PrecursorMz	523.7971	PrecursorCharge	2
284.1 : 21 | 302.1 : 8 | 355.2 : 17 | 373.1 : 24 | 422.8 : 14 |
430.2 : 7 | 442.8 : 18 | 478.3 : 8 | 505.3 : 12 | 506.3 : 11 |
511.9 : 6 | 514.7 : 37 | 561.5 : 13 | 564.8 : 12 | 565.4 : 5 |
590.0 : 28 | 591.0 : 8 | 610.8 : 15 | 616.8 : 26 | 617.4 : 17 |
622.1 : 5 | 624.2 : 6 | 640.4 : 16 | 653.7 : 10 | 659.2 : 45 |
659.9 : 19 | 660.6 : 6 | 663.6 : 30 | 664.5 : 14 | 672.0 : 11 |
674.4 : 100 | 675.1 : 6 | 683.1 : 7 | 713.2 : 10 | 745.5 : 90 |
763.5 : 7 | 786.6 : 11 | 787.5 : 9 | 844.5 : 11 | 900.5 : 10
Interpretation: N[Deamidated]SVAGPFIIK
P(correct): 98%
Alternatives: none
Formula: C49H79N11O14
Residues the ladder does not order: N1-S2, P6-I8
Assigned peaks:
mz,ion
617.4,y5
674.4,y6
745.5,y7
844.5,y8
422.8,y8^2
302.1,b3
373.1,b4
430.2,b5
787.5,b8
900.5,b9
284.1,b3-18
355.2,b4-18
514.7,p-18^2

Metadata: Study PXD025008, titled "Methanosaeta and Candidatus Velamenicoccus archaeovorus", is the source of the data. The sample: run type: fraction series; organism: Methanosaeta and Candidatus Velamenicoccus archaeovorus (enrichment culture); material: cells; medium: methanogenic medium with limonene as carbon source; fraction: gel slice 10. The protease here was trypsin. Setup: LTQ Orbitrap Velos, CID. Fragment tolerance: 0.5 m/z.